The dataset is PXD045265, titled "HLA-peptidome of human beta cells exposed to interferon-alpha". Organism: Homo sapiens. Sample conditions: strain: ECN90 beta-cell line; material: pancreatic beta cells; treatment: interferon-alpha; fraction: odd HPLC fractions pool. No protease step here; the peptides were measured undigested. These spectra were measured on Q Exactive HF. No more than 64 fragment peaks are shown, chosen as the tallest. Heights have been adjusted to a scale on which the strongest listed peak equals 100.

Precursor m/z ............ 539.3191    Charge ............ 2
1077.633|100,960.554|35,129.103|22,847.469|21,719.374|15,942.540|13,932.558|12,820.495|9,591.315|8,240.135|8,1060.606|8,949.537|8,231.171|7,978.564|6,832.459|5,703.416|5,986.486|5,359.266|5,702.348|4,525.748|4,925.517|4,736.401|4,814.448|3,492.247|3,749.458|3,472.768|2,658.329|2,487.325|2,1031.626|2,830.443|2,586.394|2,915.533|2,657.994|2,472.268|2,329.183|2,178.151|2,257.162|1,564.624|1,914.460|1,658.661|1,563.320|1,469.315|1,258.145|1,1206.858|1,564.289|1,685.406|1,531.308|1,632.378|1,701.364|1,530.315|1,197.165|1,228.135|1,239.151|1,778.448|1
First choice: KEAYVQKLV (firm)
Calculated mass: 1076.6230 Da; Matched intensity: 74%; Residues whose order the peaks leave open: none
Peaks accounted for:
1077.633|100 [prec],960.554|35 [b8],129.103|22 [unassigned],847.469|21 [b7],719.374|15 [b6],942.540|13 [b8-18],932.558|12 [a8],820.495|9 [y7],591.315|8 [b5],240.135|8 [b2-18],1060.606|8 [unassigned],949.537|8 [y8],231.171|7 [y2],978.564|6 [unassigned],832.459|5 [unassigned],703.416|5 [unassigned],986.486|5 [unassigned],359.266|5 [y3],702.348|4 [b6-17],525.748|4 [unassigned],925.517|4 [unassigned],736.401|4 [unassigned],814.448|3 [unassigned],492.247|3 [b4],749.458|3 [y6],472.768|2 [unassigned],658.329|2 [unassigned],487.325|2 [y4],1031.626|2 [unassigned],830.443|2 [b7-17],586.394|2 [y5],915.533|2 [unassigned],657.994|2 [unassigned],472.268|2 [b8-17^2+],329.183|2 [b3],178.151|2 [unassigned],257.162|1 [internal QK],564.624|1 [unassigned],914.460|1 [unassigned],658.661|1 [unassigned],563.320|1 [a5],469.315|1 [y4-18],258.145|1 [b2],1206.858|1 [unassigned],564.289|1 [unassigned],685.406|1 [unassigned],531.308|1 [unassigned],632.378|1 [unassigned],701.364|1 [b6-18],530.315|1 [prec-18^2+],197.165|1 [unassigned],228.135|1 [internal VQ],239.151|1 [unassigned],778.448|1 [unassigned]